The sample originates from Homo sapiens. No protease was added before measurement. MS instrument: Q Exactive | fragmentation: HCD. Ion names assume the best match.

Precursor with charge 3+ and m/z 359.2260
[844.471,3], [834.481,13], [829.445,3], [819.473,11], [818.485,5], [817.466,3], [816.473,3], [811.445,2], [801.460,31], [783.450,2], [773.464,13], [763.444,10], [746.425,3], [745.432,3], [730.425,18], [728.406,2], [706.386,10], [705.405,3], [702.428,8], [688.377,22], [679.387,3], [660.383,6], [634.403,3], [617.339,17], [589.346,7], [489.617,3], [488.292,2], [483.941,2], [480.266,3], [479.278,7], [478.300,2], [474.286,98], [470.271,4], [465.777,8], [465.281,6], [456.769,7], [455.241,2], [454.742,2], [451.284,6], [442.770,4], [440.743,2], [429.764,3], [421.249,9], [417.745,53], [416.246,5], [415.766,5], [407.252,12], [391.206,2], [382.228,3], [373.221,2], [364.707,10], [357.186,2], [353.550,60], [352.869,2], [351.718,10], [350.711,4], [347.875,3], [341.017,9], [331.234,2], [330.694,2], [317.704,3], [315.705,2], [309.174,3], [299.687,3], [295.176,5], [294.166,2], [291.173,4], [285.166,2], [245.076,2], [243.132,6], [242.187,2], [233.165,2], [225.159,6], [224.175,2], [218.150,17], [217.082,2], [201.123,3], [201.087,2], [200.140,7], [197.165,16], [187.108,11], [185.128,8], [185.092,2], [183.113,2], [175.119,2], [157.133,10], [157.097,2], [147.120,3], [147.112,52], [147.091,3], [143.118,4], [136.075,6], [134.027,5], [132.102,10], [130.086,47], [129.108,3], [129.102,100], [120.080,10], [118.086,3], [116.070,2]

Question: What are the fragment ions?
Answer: 147.112 = y1, 218.150 = y2, 331.234 = y3, 478.300 = y4, 634.403 = y5, 317.704 = y5^2+, 763.444 = y6, 382.228 = y6^2+, 834.481 = y7, 417.745 = y7^2+, 474.286 = y8^2+, 242.187 = b2, 299.687 = b5^2+, 745.432 = b6, 373.221 = b6^2+, 429.764 = b7^2+, 465.281 = b8^2+, 129.102 = y1-H2O, 130.086 = y1-NH3, 200.140 = y2-H2O, 201.123 = y2-NH3, 746.425 = y6-NH3, 816.473 = y7-H2O, 465.777 = y8-NH3^2+, 224.175 = b2-H2O, 225.159 = b2-NH3, 291.173 = b5-NH3^2+, 728.406 = b6-NH3, 364.707 = b6-NH3^2+, 421.249 = b7-NH3^2+, 456.769 = b8-NH3^2+, 353.550 = prec-NH3^3+, 157.133 = internal LA-CO, 185.128 = internal LA, 201.087 = internal AE, 357.186 = internal AER, 470.271 = internal LAER, 120.080 = imm F

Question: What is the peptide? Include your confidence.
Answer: KLAERFLAK (confidence 99%)

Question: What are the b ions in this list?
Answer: b2, b5, b6, b7 and b8.